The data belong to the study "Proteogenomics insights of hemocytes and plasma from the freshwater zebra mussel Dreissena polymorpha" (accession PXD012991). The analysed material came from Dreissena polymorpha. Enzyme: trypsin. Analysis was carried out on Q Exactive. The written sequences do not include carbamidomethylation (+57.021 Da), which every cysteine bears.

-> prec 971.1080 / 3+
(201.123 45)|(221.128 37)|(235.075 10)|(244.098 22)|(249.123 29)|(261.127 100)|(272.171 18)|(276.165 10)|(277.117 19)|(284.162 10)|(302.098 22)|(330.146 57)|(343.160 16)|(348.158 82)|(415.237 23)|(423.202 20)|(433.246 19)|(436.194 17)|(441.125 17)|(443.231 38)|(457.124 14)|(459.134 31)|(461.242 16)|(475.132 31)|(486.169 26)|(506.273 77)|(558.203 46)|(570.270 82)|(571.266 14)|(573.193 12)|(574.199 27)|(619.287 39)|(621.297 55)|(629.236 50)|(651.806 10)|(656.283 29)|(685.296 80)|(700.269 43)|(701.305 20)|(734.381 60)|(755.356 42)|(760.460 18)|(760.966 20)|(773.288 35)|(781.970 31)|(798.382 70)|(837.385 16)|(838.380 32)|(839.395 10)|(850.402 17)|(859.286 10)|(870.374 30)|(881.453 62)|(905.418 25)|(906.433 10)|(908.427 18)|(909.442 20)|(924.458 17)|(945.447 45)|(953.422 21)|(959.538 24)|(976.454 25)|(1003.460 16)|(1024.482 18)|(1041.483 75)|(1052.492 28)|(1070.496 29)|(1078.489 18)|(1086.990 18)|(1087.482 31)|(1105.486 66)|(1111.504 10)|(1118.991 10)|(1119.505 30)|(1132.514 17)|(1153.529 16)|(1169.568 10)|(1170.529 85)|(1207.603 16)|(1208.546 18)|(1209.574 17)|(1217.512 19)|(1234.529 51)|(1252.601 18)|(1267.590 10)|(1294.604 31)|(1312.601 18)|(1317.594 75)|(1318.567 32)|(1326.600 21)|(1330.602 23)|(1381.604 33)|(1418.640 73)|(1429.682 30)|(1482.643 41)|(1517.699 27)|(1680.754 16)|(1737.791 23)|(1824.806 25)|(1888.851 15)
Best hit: IM[Oxidation]SIVDPNHSGYVTFECFLDFM[Oxidation]TR (prob. 99%)
Modified residues: oxidation on M2 and oxidation on M22
Elemental formula: C129H191N31O40S3
Calculated monoisotopic mass: 2910.3027 Da
Source protein: F-actin cross-linking protein (DPMN_090261, A0A9D4KXE1)
Species: Dreissena polymorpha
Fragment matches: 261.127 b2; 276.165 y2; 284.162 b3-CH4SO; 330.146 b3-H2O; 348.158 b3; 423.202 y3; 433.246 a4; 436.194 int PNHS; 443.231 b4-H2O; 461.242 b4; 506.273 y4-CH4SO; 570.270 y4; 621.297 y5-CH4SO; 656.283 int PNHSGY; 685.296 y5; 734.381 y6-CH4SO; 798.382 y6; 839.395 b15++; 881.453 y7-CH4SO; 945.447 y7; 1041.483 y8-CH4SO; 1086.990 y18-CH4SO++; 1087.482 y8-H2O; 1105.486 y8; 1118.991 y18++; 1170.529 y9-CH4SO; 1217.512 y9-NH3; 1234.529 y9; 1312.601 b12-H2O; 1317.594 y22-NH3++; 1318.567 b22++; 1330.602 b12; 1381.604 y10; 1418.640 y11-CH4SO; 1429.682 b13; 1482.643 y11; 1517.699 y12-CH4SO; 1737.791 y14-CH4SO; 1888.851 y15